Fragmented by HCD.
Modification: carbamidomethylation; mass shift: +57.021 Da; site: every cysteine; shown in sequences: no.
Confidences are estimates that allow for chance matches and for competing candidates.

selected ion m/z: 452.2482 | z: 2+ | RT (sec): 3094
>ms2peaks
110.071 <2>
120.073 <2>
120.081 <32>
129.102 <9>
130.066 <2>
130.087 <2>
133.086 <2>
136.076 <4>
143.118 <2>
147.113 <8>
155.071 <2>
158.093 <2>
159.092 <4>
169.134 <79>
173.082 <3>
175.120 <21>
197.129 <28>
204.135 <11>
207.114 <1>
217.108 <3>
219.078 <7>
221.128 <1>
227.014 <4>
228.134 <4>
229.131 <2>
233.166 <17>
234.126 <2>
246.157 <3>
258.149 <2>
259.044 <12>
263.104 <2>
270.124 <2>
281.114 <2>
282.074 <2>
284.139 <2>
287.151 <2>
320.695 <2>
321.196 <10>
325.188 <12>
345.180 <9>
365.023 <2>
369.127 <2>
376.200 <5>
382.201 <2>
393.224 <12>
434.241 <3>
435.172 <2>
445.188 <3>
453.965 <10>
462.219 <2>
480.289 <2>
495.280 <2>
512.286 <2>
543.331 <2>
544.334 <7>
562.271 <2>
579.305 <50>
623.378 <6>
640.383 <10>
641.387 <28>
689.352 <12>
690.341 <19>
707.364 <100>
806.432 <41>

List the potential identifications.
PVQWFAR, probability 99%

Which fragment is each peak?
707.364,y5
169.134,a2
579.305,y4
806.432,y6
120.081,Imm-F
197.129,b2
175.120,y1
690.341,y5-NH3
393.224,y3
325.188,b3
376.200,y3-NH3
228.134,internal VQ
159.092,Imm-W
246.157,y2
229.131,y2-NH3
158.093,y1-NH3

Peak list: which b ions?
b2 and b3.

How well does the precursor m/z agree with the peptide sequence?
Computed m/z 452.2454, giving +6.2 ppm error.

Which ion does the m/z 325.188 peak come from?
Peak m/z 325.188 -> b3: the first 3 residues (PVQ), charge 1+.

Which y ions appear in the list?
y1, y2, y3, y4, y5 and y6.